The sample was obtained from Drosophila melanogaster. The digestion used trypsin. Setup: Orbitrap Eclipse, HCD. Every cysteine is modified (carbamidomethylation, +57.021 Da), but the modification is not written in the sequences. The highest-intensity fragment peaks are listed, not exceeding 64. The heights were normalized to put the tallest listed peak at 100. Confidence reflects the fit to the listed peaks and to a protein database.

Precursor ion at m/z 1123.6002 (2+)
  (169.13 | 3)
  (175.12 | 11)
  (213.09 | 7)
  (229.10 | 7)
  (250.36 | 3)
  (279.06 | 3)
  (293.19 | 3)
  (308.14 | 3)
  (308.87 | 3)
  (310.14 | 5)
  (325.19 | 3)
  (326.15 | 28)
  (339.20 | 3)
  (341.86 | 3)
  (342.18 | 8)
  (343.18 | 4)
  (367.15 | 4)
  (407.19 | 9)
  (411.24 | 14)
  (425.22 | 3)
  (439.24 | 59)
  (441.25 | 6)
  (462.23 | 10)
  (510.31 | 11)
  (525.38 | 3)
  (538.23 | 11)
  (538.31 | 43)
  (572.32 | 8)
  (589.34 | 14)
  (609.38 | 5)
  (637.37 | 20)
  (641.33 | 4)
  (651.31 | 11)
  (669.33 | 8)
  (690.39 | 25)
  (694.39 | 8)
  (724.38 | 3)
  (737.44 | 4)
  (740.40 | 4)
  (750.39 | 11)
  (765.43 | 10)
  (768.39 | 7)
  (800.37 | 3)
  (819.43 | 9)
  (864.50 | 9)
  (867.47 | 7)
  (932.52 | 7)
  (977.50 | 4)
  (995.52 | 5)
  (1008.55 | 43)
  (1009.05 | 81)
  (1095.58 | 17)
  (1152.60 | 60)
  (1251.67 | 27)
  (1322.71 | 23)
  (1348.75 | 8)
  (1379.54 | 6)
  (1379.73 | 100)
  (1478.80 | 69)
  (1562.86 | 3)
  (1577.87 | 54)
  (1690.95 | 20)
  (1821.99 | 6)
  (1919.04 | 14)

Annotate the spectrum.
- 175.12: y1
- 213.09: b2-H2O
- 229.10: internal-PM
- 310.14: b3-H2O
- 326.15: internal-PPM
- 342.18: internal-PMI
- 407.19: b4-H2O
- 439.24: internal-PPMI
- 441.25: internal-PMIV
- 538.23: b5-H2O
- 538.31: internal-PPMIV
- 572.32: y5-NH3
- 589.34: y5
- 637.37: internal-PPMIVV
- 641.33: a6
- 651.31: b6-H2O
- 669.33: b6
- 690.39: y6
- 740.40: a7
- 750.39: b7-H2O
- 768.39: b7
- 819.43: y7
- 867.47: b8
- 932.52: y8
- 977.50: b10-H2O
- 995.52: b10
- 1008.55: y19(2+)
- 1009.05: y19(2+) M+1
- 1095.58: y9
- 1152.60: y10
- 1251.67: y11
- 1322.71: y12
- 1379.73: y13
- 1478.80: y14
- 1577.87: y15
- 1690.95: y16
- 1821.99: y17
- 1919.04: y18

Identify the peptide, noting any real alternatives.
{"ETPPMIVVGAVGYIETPFGLR": 0.99}

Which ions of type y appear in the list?
y1, y5, y6, y7, y8, y9, y10, y11, y12, y13, y14, y15, y16, y17, y18 and y19.

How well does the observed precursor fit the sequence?
The calculated m/z is 1123.5981, so the error is +1.9 ppm.

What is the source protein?
Large ribosomal subunit protein uL3 (RpL3, O16797), residues 80 to 100; number of other genes with the same peptide: 1.

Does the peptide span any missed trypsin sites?
None present.